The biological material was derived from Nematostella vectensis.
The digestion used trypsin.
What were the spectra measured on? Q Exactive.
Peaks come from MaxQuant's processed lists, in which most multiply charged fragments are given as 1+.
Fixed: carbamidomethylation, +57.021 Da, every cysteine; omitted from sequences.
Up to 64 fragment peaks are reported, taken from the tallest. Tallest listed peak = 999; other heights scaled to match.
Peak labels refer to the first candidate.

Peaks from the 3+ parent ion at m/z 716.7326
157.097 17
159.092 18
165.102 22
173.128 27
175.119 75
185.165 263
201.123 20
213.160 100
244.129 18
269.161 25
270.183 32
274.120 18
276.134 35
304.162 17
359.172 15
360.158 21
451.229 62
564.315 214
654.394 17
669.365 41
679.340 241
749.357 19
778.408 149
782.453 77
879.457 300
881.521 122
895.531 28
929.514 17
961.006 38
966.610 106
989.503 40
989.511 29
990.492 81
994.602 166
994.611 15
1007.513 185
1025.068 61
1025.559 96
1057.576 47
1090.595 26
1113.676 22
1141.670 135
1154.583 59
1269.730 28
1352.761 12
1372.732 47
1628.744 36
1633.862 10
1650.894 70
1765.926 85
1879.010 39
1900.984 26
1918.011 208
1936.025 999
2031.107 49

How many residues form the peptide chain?
18 residues in total.

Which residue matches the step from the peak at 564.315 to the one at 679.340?
Gap 115.025: aspartate (D), residue mass 115.027.

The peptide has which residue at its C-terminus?
Arginine, i.e. R.

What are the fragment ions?
1936.03 y16+
879.46 y7+
185.17 a2+
679.34 y5+
564.32 y4+
1918.01 y16-H2O+
1007.51 y8+
994.60 b9+
778.41 y6+
1141.67 b10+
881.52 b8+
966.61 a9+
213.16 b2+
1765.93 y14+
990.49 y8-NH3+
175.12 y1+
1650.89 y13+
451.23 y3+
1025.07 y17++
1154.58 y9+
2031.11 y17-H2O+
989.50 y8-H2O+
1879.01 y15+
276.13 int FQ
270.18 b3+
1269.73 b11+
173.13 int TV-CO
1113.68 a10+
201.12 int TV
304.16 y2+
654.39 b6+
1352.76 b12-H2O+
1633.86 y13-NH3+

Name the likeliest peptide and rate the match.
VLGLDRLNLFQTVDLFER
Reliability: 99%

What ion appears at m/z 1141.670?
Assignment for m/z 1141.670: b10+, i.e. the first 10 residues (VLGLDRLNLF), charge 1+.